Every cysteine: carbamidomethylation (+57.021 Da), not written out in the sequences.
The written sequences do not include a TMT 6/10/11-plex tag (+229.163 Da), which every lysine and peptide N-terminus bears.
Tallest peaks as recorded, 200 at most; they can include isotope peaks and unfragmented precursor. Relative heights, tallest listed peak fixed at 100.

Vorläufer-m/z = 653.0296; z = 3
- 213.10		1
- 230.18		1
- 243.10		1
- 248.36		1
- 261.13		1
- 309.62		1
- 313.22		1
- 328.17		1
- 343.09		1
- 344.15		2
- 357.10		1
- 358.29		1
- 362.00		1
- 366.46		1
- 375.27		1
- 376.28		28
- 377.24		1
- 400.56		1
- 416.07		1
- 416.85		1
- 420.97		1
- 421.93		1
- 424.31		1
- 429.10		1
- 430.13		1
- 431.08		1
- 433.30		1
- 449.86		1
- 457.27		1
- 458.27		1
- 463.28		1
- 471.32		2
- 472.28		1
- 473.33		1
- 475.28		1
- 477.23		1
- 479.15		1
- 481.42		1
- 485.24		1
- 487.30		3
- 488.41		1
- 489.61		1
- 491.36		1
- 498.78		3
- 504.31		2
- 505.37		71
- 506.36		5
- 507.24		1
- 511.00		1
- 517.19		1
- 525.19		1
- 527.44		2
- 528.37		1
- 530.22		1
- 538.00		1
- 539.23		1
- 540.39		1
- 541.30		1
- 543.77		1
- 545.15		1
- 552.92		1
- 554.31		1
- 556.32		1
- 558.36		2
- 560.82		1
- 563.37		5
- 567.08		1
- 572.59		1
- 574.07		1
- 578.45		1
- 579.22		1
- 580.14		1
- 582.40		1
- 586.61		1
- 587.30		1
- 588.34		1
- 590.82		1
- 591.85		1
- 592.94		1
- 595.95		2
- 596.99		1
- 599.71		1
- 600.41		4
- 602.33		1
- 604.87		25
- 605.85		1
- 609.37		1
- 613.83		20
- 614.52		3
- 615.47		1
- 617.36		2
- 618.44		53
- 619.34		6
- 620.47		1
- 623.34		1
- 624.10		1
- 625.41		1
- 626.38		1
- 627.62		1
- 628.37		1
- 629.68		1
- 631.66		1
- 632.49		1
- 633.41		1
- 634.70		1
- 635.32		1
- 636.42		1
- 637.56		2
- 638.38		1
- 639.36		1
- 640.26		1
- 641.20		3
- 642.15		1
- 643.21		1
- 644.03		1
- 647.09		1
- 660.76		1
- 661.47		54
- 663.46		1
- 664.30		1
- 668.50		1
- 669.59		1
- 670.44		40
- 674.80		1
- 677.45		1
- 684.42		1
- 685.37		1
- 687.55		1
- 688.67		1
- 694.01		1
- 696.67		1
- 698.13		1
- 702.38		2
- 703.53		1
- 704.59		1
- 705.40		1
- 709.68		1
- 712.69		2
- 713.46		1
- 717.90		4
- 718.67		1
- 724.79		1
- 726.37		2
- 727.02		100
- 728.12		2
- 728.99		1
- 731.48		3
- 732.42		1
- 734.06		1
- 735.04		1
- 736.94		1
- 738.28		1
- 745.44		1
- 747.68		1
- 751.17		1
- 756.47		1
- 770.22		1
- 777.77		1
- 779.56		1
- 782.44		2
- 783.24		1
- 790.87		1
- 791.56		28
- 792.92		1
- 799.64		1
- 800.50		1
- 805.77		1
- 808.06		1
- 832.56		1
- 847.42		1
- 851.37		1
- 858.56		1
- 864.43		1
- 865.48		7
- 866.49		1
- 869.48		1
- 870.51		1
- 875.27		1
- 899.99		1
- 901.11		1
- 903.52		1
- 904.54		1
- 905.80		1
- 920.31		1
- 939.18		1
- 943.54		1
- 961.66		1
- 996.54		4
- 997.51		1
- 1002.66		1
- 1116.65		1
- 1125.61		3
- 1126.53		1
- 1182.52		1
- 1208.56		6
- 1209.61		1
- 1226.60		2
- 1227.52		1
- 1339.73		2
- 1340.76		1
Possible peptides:
1) QLSGSYMETLIEK	secure, 99%
Mods: only the fixed ones
Molecular formula: C81[13C]8H147N17[15N]2O27S
Calculated monoisotopic mass: 1956.0644 Da
Error: +1.3 ppm
Intensity explained: 79%
Backbone bonds with an ion: 9 of 12
Protein match: Probable helicase with zinc finger domain (HELZ, P42694)
Position in protein: 230-242
Species: Homo sapiens
Stretches of unproven order: Q1-L2, G4-Y6
Matched peaks:
mz,ion
376.28,y1
377.24,y1+i
471.32,b2
472.28,b2+i
487.30,y2-18
488.41,y2-18+i
498.78,b7(2+)
505.37,y2
506.36,y2+i
558.36,b3
563.37,b8(2+)
600.41,y3-18
604.87,b9-18(2+)
613.83,b9(2+)
618.44,y3
661.47,b10-18(2+)
670.44,b10(2+)
717.90,b11-18(2+)
727.02,b11(2+)
731.48,y4
732.42,y4+i
791.56,b12(2+) or y12-18(2+)
865.48,b6
866.49,b6+i
996.54,b7
997.51,b7+i
1125.61,b8
1126.53,b8+i
1208.56,b9-18
1209.61,b9-18+i

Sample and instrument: Taxonomy: Homo sapiens. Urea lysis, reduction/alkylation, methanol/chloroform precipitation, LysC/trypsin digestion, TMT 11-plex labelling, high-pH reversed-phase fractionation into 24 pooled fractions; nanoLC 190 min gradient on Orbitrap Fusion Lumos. Experimental condition: run type: fraction series; strain: Jurkat; material: cells; health: T-cell acute lymphoblastic leukemia cell line; time: 4 hours; tmt channels: vehicle (DMSO) x3, ALV1 1 µM, ALV2 1 µM; fraction: 3. Proteins were digested with trypsin. The instrument in this experiment was Orbitrap Fusion Lumos; ions were fragmented by CID. Fragment tolerance: 0.5 m/z.